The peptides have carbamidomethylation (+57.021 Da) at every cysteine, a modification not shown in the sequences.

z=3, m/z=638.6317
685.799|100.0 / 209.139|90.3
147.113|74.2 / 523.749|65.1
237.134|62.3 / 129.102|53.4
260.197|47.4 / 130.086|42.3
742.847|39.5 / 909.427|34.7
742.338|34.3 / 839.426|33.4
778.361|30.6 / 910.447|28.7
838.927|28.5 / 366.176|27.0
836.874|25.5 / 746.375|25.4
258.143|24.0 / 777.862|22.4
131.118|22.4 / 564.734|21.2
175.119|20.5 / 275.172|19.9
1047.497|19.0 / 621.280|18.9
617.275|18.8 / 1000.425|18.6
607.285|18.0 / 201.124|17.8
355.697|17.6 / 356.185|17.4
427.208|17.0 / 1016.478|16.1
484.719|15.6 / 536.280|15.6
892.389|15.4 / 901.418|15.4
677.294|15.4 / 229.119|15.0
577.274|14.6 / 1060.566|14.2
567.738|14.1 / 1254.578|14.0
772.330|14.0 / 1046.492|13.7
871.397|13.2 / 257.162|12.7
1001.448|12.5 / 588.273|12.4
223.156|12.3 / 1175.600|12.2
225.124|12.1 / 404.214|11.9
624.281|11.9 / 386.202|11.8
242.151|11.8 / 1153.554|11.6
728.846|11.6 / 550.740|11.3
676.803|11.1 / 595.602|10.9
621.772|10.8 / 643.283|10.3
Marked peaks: 175.12 [y1], 536.28 [y4], 1016.48 [y8], 1153.55 [y9], 577.27 [y9^2+], 1254.58 [y10], 836.87 [y14^2+], 242.15 [b2], 564.73 [b10^2+], 621.28 [b11^2+], 892.39 [y15-17^2+], 225.12 [b2-17], 643.28 [b6-17]
Best candidate: IQDATMTHDDLHFVDR
Match confidence: probable, 90%
Runners-up: none found
Mods: none
Chemical formula: C81H124N24O28S
Precursor error: -0.3 ppm
Backbone bonds with an ion: 8 of 15
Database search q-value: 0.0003
Protein match: Chromosome partition protein MukF (mukF, Q8XDG2)
Order taken from the database: I1-Q2, D3-M6, F13-D15

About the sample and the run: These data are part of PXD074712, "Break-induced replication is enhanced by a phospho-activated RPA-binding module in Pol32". Species listed for the study: Escherichia coli and Saccharomyces cerevisiae. The sample: material: recombinant Trx-Pol32 RBM (aa 248-264) fusion protein expressed in E. coli; treatment: in vitro kinase reaction with TAP-tagged Cdc7. enzyme=trypsin. MS2 spectra: HCD, acquired on Orbitrap Exploris 480.